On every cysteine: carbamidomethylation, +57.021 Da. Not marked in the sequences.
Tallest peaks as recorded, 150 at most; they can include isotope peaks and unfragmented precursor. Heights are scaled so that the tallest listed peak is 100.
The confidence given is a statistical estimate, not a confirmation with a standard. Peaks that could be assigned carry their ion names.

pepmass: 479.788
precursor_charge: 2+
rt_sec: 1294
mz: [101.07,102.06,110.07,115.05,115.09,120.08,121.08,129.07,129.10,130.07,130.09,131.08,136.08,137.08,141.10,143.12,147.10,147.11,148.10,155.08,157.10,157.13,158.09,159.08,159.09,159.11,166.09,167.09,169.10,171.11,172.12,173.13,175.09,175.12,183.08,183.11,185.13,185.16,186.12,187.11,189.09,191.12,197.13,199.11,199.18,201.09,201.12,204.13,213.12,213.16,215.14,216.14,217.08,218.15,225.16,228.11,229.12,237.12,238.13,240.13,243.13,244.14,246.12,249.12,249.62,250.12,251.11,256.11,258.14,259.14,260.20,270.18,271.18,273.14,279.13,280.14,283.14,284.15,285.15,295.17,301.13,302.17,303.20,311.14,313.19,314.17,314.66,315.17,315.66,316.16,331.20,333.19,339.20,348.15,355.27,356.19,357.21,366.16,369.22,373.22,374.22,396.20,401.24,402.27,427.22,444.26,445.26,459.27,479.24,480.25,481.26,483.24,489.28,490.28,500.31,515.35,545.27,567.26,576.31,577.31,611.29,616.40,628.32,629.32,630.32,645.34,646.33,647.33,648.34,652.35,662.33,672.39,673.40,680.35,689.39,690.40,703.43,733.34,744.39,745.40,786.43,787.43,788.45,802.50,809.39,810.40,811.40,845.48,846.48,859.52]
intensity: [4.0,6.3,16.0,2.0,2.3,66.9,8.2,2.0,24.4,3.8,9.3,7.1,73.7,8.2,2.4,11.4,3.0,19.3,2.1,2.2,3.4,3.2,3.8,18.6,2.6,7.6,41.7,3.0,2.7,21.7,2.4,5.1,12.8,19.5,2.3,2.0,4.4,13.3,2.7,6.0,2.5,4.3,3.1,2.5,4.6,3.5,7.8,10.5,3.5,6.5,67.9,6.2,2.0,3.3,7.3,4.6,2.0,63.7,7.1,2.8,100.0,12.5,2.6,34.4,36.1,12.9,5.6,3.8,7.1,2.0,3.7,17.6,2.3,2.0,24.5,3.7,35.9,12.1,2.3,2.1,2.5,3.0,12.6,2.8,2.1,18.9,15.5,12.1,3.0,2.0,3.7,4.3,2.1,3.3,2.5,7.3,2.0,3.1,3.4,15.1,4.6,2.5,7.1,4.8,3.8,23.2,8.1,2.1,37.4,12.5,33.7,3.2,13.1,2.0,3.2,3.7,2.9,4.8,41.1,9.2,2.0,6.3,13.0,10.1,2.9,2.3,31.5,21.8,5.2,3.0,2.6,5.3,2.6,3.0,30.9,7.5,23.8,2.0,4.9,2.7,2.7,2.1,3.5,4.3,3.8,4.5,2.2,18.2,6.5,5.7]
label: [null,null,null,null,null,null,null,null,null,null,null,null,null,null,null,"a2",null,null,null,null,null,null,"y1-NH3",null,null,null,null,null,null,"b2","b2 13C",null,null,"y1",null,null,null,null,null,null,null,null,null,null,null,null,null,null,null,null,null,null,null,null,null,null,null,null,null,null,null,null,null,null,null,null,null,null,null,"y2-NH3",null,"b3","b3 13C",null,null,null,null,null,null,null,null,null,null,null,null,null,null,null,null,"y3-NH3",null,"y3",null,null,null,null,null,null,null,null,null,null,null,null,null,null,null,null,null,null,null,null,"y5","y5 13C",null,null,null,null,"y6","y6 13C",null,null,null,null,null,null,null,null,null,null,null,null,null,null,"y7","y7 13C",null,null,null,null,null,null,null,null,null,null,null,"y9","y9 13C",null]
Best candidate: IGVISGVGTR
Estimated probability: 90%
Next best: none in contention
Mods: none; Calculated monoisotopic mass: 957.5607 Da; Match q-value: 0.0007; Measured neutral mass: 957.561 Da; Order not fixed by the main ion series: G6-V7, G8-T9

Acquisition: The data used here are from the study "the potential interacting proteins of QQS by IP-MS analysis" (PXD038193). Species: Arabidopsis thaliana. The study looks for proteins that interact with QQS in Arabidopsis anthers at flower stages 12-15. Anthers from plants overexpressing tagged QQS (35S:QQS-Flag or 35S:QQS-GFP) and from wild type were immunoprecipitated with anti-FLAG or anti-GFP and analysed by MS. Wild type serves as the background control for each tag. Experimental condition: material: anthers; time: flower stage 12-15; genotype: QQS overexpression (35S:QQS-GFP); extract: anti-GFP immunoprecipitation. The enzyme used for digestion was trypsin. Fragmentation was carried out by HCD, with LTQ as the instrument.